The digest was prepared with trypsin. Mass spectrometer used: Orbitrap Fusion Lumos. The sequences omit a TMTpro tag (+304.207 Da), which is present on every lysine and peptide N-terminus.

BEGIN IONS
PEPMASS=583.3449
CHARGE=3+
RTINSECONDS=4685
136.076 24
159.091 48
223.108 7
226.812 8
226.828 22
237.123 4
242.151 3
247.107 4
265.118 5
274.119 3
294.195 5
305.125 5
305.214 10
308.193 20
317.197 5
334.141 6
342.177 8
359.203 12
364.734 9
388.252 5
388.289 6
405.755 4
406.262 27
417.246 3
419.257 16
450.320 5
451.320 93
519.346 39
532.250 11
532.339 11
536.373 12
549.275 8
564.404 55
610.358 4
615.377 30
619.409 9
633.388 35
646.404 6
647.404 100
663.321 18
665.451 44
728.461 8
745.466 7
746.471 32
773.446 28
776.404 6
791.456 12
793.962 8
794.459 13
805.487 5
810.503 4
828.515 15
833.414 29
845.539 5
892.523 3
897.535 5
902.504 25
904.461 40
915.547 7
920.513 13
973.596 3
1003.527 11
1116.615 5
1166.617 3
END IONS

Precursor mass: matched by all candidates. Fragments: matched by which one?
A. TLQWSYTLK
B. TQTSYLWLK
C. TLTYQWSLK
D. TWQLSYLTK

Option: A; peptide: TLQWSYTLK.

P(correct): 0.99
Annotation:
* 136.076 = immonium Y
* 159.091 = immonium W
* 237.123 = int. YT-CO
* 242.151 = int. LQ
* 247.107 = int. YT-H2O
* 265.118 = int. YT
* 274.119 = int. WS
* 305.214 = whole tag
* 405.755 = y4-H2O 2+
* 406.262 = b1
* 451.320 = y1
* 519.346 = b2
* 564.404 = y2
* 619.409 = a3
* 647.404 = b3
* 665.451 = y3
* 810.503 = y4-H2O
* 828.515 = y4
* 892.523 = a5
* 897.535 = y5-H2O
* 902.504 = b5-H2O
* 915.547 = y5
* 920.513 = b5
* 1166.617 = b7-H2O